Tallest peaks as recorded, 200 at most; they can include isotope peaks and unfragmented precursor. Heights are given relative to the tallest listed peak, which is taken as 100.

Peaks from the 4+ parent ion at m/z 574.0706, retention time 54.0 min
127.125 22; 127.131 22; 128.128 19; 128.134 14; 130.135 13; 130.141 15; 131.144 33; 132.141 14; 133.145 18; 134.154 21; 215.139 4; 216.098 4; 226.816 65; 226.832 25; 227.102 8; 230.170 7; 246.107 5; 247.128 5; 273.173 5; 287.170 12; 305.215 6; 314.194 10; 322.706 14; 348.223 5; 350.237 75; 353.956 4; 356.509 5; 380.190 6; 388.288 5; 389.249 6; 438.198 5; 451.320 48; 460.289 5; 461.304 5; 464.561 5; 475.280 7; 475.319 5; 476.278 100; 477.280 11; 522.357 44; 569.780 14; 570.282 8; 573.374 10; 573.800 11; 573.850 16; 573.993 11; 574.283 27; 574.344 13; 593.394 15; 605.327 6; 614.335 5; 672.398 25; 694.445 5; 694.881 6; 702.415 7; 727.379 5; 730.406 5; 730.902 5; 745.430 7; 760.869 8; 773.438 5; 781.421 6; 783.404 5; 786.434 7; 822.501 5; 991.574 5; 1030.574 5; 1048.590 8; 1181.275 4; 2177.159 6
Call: [TMTpro]-GNPVNTSGTLPEAGTAAK[TMTpro]
Conf.: almost certain
PTMs: a TMTpro tag on the N-terminus and a TMTpro tag on K18
Chemical formula: C86[13C]14H167N23[15N]4O33
Calculated mass: 2292.2571 Da
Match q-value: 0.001
Protein's organism: Bdellovibrio bacteriovorus
Precursor neutral mass: 2292.253 Da
Interpreted peaks:
127.125  reporter ion
127.131  reporter ion
128.128  reporter ion
128.134  reporter ion
130.135  reporter ion
130.141  reporter ion
131.144  reporter ion
132.141  reporter ion
133.145  reporter ion
134.154  reporter ion
215.139  internal-TL
216.098  internal-NT
227.102  internal-PE
246.107  internal-TSG
305.215  whole tag
451.320  y1
476.278  b2
477.280  b2 13C
522.357  y2
593.394  y3
672.398  b4
694.445  y4
694.881  y12-H2O++
786.434  b5
822.501  y6
1030.574  y8-H2O
1048.590  y8

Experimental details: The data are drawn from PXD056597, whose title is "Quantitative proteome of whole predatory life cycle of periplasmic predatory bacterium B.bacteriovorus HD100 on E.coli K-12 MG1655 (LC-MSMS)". The material is from Bdellovibrio bacteriovorus HD100. Recorded for this sample: strain: HD100 and K-12 MG1655; material: cell pellet; genotype: wild type; medium: Ca/HEPES buffer. Digested with trypsin. Acquisition was done on Orbitrap Fusion Lumos.